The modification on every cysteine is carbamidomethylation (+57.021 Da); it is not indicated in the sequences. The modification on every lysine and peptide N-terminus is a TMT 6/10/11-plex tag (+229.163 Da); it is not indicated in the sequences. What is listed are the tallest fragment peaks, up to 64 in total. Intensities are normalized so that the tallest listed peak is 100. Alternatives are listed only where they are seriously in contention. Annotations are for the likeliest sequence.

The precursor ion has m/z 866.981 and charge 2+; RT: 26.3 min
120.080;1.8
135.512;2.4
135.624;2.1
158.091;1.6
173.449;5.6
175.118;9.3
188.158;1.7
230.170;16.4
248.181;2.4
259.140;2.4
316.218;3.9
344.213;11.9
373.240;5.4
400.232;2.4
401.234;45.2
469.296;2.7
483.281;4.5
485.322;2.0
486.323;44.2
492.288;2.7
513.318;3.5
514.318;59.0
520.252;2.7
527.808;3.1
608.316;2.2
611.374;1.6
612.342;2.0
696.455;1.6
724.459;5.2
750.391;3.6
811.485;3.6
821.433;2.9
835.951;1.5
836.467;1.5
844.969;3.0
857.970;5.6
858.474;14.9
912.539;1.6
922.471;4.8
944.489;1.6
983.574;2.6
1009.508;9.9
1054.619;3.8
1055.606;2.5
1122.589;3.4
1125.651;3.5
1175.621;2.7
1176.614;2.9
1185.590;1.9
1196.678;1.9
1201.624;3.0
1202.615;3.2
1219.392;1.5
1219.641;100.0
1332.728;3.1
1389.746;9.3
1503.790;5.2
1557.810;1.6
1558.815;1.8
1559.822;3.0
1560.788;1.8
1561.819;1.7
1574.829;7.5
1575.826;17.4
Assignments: 175.118 = y1 +R; 608.316 = y5; 750.391 = y7 +AA; 821.433 = y8 +A; 922.471 = y9 +T; 1009.508 = y10 +S; 1122.589 = y11 +L; 1219.641 = y12 +P; 1332.728 = y13 +I; 1389.746 = y14 +G; 344.213 = b1 +N; 401.234 = b2 +G; 514.318 = b3 +I; 611.374 = b4 +P; 724.459 = b5 +L; 811.485 = b6 +S; 912.539 = b7 +T; 983.574 = b8 +A; 1054.619 = b9 +A; 1125.651 = b10 +A; 1196.678 = b11 +A; 1558.815 = b14 +NFT; 158.091 = y1-NH3; 259.140 = y2-NH3; 520.252 = y4-NH3; 1201.624 = y12-H2O; 1202.615 = y12-NH3; 316.218 = a1; 373.240 = a2; 486.323 = a3; 857.970 = parent-H2O^2+; 858.474 = parent-NH3^2+; 120.080 = imm F; 230.170 = whole tag; 1559.822 = b14 iso1
Possible identities:
  NGIPLSTAAAANFTR: 99%
Chemical formula: C73[13C]4H126N21[15N]O23
Share of listed intensity explained: 81%
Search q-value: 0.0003
Source protein: Proteasome subunit beta type-2-B (PBD2, O24633)
Residues: 71-85
Taxon: Arabidopsis thaliana
Order not shown by the fragments: N12-T14

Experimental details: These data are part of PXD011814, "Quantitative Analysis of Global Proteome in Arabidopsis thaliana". The analysed material came from Arabidopsis thaliana. Conditions of this sample: material: seedling. Enzyme used for proteolysis: trypsin. Fragmentation was carried out by HCD, with Q Exactive as the instrument.